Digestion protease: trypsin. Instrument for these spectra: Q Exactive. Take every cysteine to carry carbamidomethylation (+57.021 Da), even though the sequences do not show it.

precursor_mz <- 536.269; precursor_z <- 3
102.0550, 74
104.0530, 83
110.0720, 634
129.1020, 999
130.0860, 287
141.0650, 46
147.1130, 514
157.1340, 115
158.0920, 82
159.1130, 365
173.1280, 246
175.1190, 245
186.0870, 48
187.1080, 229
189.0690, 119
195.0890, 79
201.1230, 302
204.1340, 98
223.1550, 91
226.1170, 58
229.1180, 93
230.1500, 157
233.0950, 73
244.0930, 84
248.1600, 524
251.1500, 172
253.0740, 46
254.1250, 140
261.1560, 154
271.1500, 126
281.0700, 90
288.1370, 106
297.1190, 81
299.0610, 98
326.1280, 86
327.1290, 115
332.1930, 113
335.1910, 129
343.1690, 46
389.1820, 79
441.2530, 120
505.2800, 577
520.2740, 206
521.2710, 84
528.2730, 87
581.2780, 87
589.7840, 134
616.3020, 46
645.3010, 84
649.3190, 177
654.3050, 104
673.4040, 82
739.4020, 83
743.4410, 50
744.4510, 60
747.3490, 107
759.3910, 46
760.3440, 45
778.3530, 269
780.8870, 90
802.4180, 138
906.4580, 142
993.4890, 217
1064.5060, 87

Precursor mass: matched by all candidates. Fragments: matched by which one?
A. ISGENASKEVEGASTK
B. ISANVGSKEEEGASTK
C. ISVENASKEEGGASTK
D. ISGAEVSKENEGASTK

C: ISVENASKEEGGASTK. b and y ions matched in the spectrum: 5 for A, 5 for B, 13 for C and 5 for D.

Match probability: 99%
Assignments: y1-H2O at 129.1020, y2 at 248.1600, y1 at 147.1130, b2 at 201.1230, y1-NH3 at 130.0860, y8 at 778.3530, a2 at 173.1280, y10 at 993.4890, y6 at 520.2740, y7 at 649.3190, y2-H2O at 230.1500, y9 at 906.4580, y12(2+) at 589.7840, y3 at 335.1910, y15(2+) at 747.3490, y13(2+) at 654.3050, y11 at 1064.5060, y12-NH3(2+) at 581.2780, int(EGG) at 244.0930, y13-H2O(2+) at 645.3010, imm(E) at 102.0550, int(GGA) at 186.0870, y8-H2O at 760.3440